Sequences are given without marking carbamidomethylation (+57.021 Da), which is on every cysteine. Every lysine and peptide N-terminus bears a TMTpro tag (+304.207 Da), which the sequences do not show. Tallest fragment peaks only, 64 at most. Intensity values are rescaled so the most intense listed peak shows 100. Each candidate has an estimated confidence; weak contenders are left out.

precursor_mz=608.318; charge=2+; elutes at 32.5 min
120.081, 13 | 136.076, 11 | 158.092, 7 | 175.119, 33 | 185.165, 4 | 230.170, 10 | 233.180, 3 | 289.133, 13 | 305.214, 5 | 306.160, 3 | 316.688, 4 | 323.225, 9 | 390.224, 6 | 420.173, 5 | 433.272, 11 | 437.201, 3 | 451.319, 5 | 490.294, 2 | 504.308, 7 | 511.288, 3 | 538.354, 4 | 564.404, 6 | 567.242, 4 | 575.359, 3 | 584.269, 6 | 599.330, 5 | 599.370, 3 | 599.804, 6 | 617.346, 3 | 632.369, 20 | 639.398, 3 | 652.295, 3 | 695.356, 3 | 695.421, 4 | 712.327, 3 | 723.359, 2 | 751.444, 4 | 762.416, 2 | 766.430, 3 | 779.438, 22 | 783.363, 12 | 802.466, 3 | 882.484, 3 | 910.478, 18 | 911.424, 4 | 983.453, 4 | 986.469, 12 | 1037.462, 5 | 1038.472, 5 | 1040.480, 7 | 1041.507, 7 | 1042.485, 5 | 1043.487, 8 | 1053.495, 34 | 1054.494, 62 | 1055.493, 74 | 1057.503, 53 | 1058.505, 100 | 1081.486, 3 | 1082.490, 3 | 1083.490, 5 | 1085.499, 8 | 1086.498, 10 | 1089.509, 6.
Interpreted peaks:
y1: 175.12
y2: 306.16
y3: 437.20
y4: 584.27
y5: 712.33
y6: 783.36
b1: 433.27
b2: 504.31
b3: 632.37
b4: 779.44
b5: 910.48
y1-17: 158.09
y2-17: 289.13
y3-17: 420.17
y4-17: 567.24
b4-17: 762.42
a4: 751.44
a5: 882.48
parent-17^2: 599.80
Imm-F: 120.08
intact tag: 305.21
Leading candidate: QAQFMMR
Certainty: very high, 99%
PTMs: only the fixed ones; Monoisotopic mass: 1214.6225 Da; Order taken from the database: none

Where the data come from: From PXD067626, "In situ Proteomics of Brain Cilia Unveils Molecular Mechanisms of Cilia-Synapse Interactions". Sample species: Mus musculus. Sample conditions: extract: streptavidin-enriched biotinylated proteins; fraction: fraction 9. Proteins were subjected to digestion with trypsin. Dissociation method: HCD.